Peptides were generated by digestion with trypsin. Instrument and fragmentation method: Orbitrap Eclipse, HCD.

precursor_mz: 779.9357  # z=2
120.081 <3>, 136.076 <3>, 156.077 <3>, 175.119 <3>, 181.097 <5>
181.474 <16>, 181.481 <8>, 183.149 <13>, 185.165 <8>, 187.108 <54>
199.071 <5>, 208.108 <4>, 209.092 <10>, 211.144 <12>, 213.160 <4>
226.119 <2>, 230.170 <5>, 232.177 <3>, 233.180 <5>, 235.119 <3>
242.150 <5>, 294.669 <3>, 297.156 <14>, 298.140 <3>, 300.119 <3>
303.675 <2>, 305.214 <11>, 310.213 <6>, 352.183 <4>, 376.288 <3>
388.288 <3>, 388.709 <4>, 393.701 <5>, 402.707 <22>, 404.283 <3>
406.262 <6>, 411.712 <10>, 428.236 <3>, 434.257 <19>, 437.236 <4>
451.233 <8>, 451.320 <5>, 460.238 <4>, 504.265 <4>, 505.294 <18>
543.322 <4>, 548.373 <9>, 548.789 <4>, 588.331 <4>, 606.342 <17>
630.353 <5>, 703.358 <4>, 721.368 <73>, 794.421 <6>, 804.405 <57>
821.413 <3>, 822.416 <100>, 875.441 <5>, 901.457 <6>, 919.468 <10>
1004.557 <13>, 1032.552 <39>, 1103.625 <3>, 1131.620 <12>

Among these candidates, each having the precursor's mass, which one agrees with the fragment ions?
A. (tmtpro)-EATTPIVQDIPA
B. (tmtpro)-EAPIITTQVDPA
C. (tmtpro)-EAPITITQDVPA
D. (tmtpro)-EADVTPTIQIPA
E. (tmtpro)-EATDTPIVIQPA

E - (tmtpro)-EATDTPIVIQPA. A count of matched b and y ions gives 4 for A, 3 for B, 3 for C, 4 for D and 9 for E.

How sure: near certain, 99%
Assigned peaks:
b5	822.42
b4	721.37
b5-H2O	804.41
y2	187.11
b7	1032.55
b1	434.26
b2	505.29
b3	606.34
y3-H2O	297.16
int. PI-CO	183.15
a7	1004.56
b8	1131.62
int. PI	211.14
whole tag	305.21
b6	919.47
int. IV-CO	185.17
b6-H2O	901.46
a5	794.42
int. PIV	310.21
a1	406.26
int. IQ	242.15
int. IV	213.16
b3-H2O	588.33
b4-H2O	703.36
y3-NH3	298.14
a8	1103.63
int. QP	226.12